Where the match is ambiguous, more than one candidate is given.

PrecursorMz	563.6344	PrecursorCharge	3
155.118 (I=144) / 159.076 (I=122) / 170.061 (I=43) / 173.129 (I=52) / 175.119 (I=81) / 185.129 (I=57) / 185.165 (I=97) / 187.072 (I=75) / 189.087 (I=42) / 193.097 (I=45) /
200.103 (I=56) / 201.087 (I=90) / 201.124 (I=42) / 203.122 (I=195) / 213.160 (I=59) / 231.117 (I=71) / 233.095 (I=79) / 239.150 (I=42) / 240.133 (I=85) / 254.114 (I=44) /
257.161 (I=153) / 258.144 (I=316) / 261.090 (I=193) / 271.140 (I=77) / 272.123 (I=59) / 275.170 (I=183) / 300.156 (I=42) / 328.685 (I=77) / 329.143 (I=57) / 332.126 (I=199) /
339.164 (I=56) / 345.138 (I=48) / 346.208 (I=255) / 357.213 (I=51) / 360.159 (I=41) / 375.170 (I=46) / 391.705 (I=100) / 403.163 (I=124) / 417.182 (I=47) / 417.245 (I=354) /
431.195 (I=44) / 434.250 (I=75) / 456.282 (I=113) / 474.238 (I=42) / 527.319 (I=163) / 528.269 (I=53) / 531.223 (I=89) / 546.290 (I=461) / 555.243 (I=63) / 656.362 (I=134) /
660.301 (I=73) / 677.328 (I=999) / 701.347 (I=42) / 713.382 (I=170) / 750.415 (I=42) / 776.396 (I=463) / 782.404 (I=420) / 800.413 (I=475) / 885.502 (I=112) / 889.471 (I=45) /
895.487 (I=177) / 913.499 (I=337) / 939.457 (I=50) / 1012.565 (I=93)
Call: KVEVAEGSLVMEAAQK, very strong
PTMs: none
Molecular formula: C72H125N19O25S
Theoretical neutral mass: 1687.8815 Da
Precursor error: -0.1 ppm
Bond coverage: 12 of 15
Neutral mass: 1687.881 Da
Residues the ladder does not order: K1-E3, Q15-K16
Assignments: 275.170 [y2], 346.208 [y3], 417.245 [y4], 546.290 [y5], 677.328 [y6], 339.164 [y6++], 776.396 [y7], 357.213 [b3], 456.282 [b4], 527.319 [b5], 656.362 [b6], 328.685 [b6++], 713.382 [b7], 800.413 [b8], 913.499 [b9], 1012.565 [b10], 257.161 [y2-H2O], 258.144 [y2-NH3], 660.301 [y6-NH3], 782.404 [b8-H2O], 391.705 [b8-H2O++], 895.487 [b9-H2O], 885.502 [a9], 159.076 [int. EG-CO], 173.129 [int. SL-CO], 185.165 [int. LV-CO], 187.072 [int. EG], 200.103 [int. AQ], 201.087 [int. AE], 201.124 [int. SL], 203.122 [int. VM-CO], 213.160 [int. LV], 231.117 [int. VM], 233.095 [int. ME-CO], 254.114 [int. EAA-H2O], 261.090 [int. ME], 271.140 [int. AAQ], 272.123 [int. EAA], 300.156 [int. EVA], 332.126 [int. MEA], 345.138 [int. AEGS], 360.159 [int. VME], 403.163 [int. MEAA], 431.195 [int. VMEA]

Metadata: The biological material was derived from Cupriavidus metallidurans CH34. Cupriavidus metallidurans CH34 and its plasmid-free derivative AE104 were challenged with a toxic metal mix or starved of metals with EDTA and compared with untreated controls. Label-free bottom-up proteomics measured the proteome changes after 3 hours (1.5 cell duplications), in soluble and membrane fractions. The sample: medium: Tris-buffered mineral salt medium with sodium gluconate. Enzyme: trypsin. Precursors were fragmented using HCD; instrument: Orbitrap Exploris 480.